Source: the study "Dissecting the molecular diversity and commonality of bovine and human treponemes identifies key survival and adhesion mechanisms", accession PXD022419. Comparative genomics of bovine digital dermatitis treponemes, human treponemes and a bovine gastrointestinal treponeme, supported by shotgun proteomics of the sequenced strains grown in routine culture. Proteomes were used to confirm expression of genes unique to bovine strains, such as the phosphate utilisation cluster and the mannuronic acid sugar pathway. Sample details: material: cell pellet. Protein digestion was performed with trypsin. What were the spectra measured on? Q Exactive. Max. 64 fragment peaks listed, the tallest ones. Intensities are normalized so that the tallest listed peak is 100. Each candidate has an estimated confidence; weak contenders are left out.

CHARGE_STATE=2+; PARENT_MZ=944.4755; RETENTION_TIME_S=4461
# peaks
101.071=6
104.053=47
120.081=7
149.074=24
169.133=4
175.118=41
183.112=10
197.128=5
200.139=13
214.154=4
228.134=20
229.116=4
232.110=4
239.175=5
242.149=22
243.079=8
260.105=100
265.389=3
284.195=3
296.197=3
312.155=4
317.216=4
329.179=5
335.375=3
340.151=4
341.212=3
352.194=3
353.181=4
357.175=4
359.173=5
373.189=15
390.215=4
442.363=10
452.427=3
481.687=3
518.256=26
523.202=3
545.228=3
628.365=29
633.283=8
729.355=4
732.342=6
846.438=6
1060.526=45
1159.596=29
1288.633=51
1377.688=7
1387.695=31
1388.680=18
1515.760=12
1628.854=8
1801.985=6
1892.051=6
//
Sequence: MQIQVEVSQLVDEVDR (prob. 99%)
Formula: C79H134N22O29S; Error: -2.3 ppm; Share of listed intensity explained: 72%; Order not shown by the fragments: M1-Q2, S8-L10, E13-D15
Matched peaks: y1 = 175.118 | y4 = 518.256 | y5 = 633.283 | y6 = 732.342 | y9 = 1060.526 | y10 = 1159.596 | y11 = 1288.633 | y12 = 1387.695 | y13 = 1515.760 | y14 = 1628.854 | b2 = 260.105 | b3 = 373.189 | b6 = 729.355 | b2-NH3 = 243.079 | a2 = 232.110 | internal QV-CO = 200.139 | internal QI-CO = 214.154 | internal QV = 228.134 | internal VE = 229.116 | internal QI = 242.149 | internal SQL = 329.179 | internal QVE = 357.175 | immonium Q = 101.071 | immonium M = 104.053